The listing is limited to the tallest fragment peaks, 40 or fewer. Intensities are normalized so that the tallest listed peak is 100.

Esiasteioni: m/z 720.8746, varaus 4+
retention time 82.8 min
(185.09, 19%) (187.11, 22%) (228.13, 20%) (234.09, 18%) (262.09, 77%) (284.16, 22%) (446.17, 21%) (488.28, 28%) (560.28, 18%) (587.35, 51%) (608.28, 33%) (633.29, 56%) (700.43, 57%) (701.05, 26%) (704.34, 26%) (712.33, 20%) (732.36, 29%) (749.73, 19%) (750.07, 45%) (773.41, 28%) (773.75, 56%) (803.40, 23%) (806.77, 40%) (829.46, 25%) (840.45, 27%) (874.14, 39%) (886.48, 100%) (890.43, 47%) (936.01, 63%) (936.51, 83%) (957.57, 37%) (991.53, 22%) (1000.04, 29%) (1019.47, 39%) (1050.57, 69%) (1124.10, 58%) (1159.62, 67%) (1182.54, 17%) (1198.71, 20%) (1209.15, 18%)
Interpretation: TC[Carbamidomethyl]TTVAFTQVNSEDKGALAK[Carboxymethyl]LVEAIR (prob. 75%)
Precursor neutral mass: 2879.469 Da
Marked peaks: 488.28 y4; 587.35 y5; 700.43 y6; 957.57 y8; 1198.71 y11; 829.46 y15²⁺; 886.48 y16²⁺; 936.01 y17²⁺; 1000.04 y18²⁺; 1050.57 y19²⁺; 1124.10 y20²⁺; 749.73 y20³⁺; 1159.62 y21²⁺; 773.41 y21³⁺; 1209.15 y22²⁺; 262.09 b2; 991.53 y18-NH3²⁺; 446.17 b4-H2O; 234.09 a2; 228.13 internal-QV; 750.07 y20³⁺ M+1; 773.75 y21³⁺ M+1; 936.51 y17²⁺ M+1

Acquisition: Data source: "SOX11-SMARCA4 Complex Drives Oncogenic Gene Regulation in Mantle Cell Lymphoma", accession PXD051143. The sample was prepared from Homo sapiens. Conditions of this sample: strain: JVM2; material: nuclear protein extract; genotype: BioID2-SOX11 fusion; treatment: doxycycline 0.1 ug/mL and biotin 50 uM; time: 24 h; extract: streptavidin pull-down of biotinylated proteins. Protease: trypsin. Fragmentation was carried out by HCD, with Orbitrap Fusion Lumos as the instrument.